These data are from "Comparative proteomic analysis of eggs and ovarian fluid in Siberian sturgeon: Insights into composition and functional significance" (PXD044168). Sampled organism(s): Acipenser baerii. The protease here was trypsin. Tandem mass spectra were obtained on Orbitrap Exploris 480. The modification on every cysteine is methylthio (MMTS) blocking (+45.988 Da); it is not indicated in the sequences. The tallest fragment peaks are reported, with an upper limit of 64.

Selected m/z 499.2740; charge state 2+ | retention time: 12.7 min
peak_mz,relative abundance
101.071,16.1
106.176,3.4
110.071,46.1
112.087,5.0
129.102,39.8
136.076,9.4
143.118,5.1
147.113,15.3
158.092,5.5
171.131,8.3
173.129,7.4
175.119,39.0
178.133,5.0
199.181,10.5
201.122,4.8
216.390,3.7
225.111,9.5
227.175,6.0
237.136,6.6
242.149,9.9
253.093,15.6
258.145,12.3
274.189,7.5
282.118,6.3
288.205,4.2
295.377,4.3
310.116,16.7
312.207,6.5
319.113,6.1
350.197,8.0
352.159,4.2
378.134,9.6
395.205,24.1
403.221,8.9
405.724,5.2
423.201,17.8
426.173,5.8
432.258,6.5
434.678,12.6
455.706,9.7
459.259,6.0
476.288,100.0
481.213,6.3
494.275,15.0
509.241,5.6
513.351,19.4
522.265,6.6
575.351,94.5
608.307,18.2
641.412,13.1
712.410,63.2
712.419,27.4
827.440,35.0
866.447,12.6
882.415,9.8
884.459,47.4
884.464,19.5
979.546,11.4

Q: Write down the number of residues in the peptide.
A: It contains 9 residues.

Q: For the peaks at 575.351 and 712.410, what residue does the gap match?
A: The gap equals 137.059 and corresponds to histidine (H), which has a residue mass of 137.059.

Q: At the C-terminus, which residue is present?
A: Arginine, i.e. R.

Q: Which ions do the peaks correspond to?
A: y1 at 175.119 | y2 at 288.205 | y4 at 476.288 | y5 at 575.351 | y6 at 712.410 | y7 at 827.440 | y8 at 884.459 | b4 at 423.201 | b5 at 522.265 | y1-NH3 at 158.092 | y4-NH3 at 459.259 | y8-H2O at 866.447 | b8-H2O(2+) at 403.221 | a2 at 143.118 | a3 at 258.145 | a4 at 395.205 | a5 at 494.275 | int. VT-CO at 173.129 | int. VT at 201.122 | int. HV at 237.136 | int. DH at 253.093 | int. GDH at 310.116 | int. DHV at 352.159 | H immonium at 110.071 | R-NH3 immonium at 112.087

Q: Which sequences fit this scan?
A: LGDHVTSLR 99%

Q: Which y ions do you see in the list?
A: y1, y2, y4, y5, y6, y7 and y8.

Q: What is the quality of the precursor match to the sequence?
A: The expected m/z is 499.2749, making the error -1.8 ppm.